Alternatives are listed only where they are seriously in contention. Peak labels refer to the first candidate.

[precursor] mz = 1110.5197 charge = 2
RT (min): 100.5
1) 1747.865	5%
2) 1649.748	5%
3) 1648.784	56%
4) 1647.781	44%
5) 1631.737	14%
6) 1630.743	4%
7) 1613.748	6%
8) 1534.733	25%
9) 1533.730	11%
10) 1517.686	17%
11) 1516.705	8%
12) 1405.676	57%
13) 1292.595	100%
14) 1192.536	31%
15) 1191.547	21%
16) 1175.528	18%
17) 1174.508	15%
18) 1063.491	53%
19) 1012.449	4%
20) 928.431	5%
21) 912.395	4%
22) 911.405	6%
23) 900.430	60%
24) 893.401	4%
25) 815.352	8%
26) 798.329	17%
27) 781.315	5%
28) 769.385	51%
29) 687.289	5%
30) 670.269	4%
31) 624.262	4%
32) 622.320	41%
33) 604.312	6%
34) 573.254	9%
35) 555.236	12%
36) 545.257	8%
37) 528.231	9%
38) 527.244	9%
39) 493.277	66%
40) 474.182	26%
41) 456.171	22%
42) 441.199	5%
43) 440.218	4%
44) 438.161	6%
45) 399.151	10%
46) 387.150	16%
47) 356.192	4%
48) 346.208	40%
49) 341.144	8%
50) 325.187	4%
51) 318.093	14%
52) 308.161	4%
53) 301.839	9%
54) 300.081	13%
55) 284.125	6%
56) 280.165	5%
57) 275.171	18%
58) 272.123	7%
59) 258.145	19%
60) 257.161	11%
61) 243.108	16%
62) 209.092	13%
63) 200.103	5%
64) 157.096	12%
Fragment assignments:
* 275.171 = y2 +QK
* 346.208 = y3 +A
* 493.277 = y4 +F
* 622.320 = y5 +E
* 769.385 = y6 +F
* 900.430 = y7 +M
* 1063.491 = y8 +Y
* 1191.547 = y9 +Q
* 1292.595 = y10 +T
* 1405.676 = y11 +L
* 1533.730 = y12 +Q
* 1647.781 = y13 +N
* 157.096 = b2 +GV
* 272.123 = b3 +D
* 387.150 = b4 +D
* 474.182 = b5 +S
* 573.254 = b6 +V
* 687.289 = b7 +N
* 815.352 = b8 +Q
* 928.431 = b9 +L
* 257.161 = y2-H2O
* 258.145 = y2-NH3
* 604.312 = y5-H2O
* 1174.508 = y9-NH3
* 1516.705 = y12-NH3
* 1630.743 = y13-NH3
* 456.171 = b5-H2O
* 555.236 = b6-H2O
* 670.269 = b7-NH3
* 798.329 = b8-NH3
* 911.405 = b9-NH3
* 1012.449 = b10-NH3
* 545.257 = a6
* 200.103 = int AQ
* 243.108 = int NQ
* 300.081 = int DDS-H2O
* 318.093 = int DDS
* 356.192 = int NQL
* 1648.784 = y13+i
Ranking:
1) GVDDSVNQLTQYMFEFAQK [very strong]
PTMs: none
Molecular formula: C98H146N24O33S
Mass error: +2.0 ppm
Cleavages seen: 16 of 18
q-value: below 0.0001
Precursor neutral mass: 2219.025 Da
Residues whose order the peaks leave open: G1-V2, Q18-K19

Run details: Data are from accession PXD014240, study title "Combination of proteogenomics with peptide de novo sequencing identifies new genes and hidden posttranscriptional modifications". Organism of origin: Sordaria macrospora. Experimental condition: strain: R19027 (wild type); genotype: wild type; genome: PRJNA391581; material: mycelium; time: 7 days; medium: BMM liquid medium; method: trypsin digestion, pH 8. The protease used was trypsin.